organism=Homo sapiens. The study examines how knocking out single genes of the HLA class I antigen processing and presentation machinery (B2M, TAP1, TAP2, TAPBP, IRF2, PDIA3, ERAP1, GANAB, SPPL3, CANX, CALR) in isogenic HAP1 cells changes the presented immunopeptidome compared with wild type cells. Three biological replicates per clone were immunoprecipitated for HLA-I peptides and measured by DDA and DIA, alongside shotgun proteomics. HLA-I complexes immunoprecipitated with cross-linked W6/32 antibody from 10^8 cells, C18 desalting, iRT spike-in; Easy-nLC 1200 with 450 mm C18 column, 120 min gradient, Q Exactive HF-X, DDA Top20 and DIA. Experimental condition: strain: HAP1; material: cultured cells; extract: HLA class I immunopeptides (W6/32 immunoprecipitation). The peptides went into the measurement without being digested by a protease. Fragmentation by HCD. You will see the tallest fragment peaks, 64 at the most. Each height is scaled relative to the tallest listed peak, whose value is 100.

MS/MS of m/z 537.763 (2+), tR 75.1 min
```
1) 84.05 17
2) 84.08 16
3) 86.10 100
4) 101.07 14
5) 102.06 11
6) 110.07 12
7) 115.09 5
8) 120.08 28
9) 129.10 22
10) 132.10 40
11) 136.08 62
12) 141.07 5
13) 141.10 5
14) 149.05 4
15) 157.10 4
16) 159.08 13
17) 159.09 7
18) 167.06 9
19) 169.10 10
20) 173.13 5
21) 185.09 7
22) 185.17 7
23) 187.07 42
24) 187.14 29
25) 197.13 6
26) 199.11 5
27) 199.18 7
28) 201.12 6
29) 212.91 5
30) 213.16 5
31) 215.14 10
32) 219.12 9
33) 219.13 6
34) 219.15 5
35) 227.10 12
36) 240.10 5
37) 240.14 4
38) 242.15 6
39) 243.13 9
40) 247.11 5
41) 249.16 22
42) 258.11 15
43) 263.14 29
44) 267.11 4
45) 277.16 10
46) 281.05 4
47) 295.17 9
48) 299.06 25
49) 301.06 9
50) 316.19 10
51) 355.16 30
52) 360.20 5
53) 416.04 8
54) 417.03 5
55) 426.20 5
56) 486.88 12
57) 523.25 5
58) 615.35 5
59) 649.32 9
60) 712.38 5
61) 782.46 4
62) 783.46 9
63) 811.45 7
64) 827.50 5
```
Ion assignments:
y1 +L 132.10
y2 +Y 295.17
y5 +PEQ 649.32
b2 +GE 187.07
b3 +A 258.11
b4 +P 355.16
b5 +A 426.20
b6 +P 523.25
y2-18 277.16
b3-18 240.10
a2 159.08
int AP-28 141.10
int AP 169.10
int PE-28 199.11
int PE 227.10
int APA 240.14
Imm-E-18 84.05
Imm-L/I 86.10
Imm-Q 101.07
Imm-E 102.06
Imm-Y 136.08
Candidates, best first: {"GEAPAPEQYL": 0.99}
Modified residues: none
Elemental formula: C48H71N11O17
Calculated monoisotopic mass: 1073.5029 Da
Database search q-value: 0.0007
Order not fixed by the main ion series: G1-E2, E7-Q8